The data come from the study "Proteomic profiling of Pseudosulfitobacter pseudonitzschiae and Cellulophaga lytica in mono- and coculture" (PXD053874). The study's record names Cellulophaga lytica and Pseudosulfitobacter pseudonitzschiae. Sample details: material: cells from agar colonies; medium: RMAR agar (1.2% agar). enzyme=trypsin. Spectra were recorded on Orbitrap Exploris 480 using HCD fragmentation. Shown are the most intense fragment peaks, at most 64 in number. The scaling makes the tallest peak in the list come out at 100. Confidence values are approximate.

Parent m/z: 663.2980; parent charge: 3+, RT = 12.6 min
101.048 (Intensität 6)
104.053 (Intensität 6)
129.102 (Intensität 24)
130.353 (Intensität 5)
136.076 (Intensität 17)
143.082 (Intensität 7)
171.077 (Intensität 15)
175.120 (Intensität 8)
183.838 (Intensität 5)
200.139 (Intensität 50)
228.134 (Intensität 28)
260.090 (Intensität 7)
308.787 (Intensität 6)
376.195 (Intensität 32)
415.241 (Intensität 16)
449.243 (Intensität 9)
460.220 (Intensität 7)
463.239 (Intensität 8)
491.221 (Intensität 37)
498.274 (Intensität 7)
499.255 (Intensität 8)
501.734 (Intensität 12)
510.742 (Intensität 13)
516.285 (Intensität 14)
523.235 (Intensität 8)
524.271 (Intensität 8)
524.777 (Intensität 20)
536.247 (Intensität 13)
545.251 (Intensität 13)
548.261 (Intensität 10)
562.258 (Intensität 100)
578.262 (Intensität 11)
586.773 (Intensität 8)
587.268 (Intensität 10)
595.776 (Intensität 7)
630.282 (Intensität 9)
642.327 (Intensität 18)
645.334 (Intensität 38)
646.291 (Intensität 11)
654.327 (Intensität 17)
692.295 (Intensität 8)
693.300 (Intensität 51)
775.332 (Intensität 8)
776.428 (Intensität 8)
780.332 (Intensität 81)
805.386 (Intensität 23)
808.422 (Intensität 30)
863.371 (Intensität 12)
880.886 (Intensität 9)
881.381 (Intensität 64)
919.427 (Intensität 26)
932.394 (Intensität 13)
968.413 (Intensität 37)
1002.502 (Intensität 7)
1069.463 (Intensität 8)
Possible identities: {"NLNKGDYNTSTSMADSNR": "very high"}
Mods: none
Formula: C78H126N26O33S
Calculated mass: 1986.8701 Da
Explained intensity: 64%
Protein: Peptidase S9B dipeptidylpeptidase IV domain protein (Celly_3205, F0REK7)
Protein positions: 503-520
Measured neutral mass: 1986.872 Da
Fragment annotation: [(175.12, "y1"), (376.20, "y3"), (491.22, "y4"), (562.26, "y5"), (693.30, "y6"), (780.33, "y7"), (881.38, "y8"), (968.41, "y9"), (1069.46, "y10"), (880.89, "y16++"), (228.13, "b2"), (642.33, "b6"), (805.39, "b7"), (919.43, "b8"), (460.22, "b8++"), (510.74, "b9++"), (863.37, "y8-H2O"), (501.73, "b9-H2O++"), (545.25, "b10-H2O++"), (595.78, "b11-H2O++"), (200.14, "a2"), (104.05, "imm. M"), (136.08, "imm. Y")]